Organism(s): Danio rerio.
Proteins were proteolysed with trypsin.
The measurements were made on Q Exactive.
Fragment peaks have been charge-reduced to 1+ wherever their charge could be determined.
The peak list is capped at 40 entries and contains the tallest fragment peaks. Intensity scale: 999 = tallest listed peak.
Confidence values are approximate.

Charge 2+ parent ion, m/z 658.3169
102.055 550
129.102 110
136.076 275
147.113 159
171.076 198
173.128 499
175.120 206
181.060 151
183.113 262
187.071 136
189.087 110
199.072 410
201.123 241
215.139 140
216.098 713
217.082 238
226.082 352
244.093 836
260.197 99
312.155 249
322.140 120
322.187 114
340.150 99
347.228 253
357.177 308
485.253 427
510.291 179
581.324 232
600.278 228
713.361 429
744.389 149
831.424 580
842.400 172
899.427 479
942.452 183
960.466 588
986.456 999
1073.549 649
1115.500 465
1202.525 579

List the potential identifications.
LSESGELDYFR, fairly high

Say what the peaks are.
| m/z | ion |
|---|---|
| 175.120 | y1+ |
| 322.187 | y2+ |
| 485.253 | y3+ |
| 600.278 | y4+ |
| 713.361 | y5+ |
| 842.400 | y6+ |
| 899.427 | y7+ |
| 986.456 | y8+ |
| 1115.500 | y9+ |
| 1202.525 | y10+ |
| 201.123 | b2+ |
| 183.113 | b2-H2O+ |
| 312.155 | b3-H2O+ |
| 173.128 | a2+ |
| 187.071 | internal GE |
| 189.087 | internal SE-CO |
| 199.072 | internal SE-H2O |
| 217.082 | internal SE |
| 102.055 | Imm-E |
| 136.076 | Imm-Y |

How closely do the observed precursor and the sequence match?
The error is +7.6 ppm, given a calculated m/z of 658.3119.

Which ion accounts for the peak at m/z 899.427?
m/z 899.427 is labelled y7+, which refers to the last 7 residues (GELDYFR), charge 1+.

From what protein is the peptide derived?
Glutamate receptor (si:ch211-251b21.1, B8JLR6), residues 360 to 370.

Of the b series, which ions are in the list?
b2.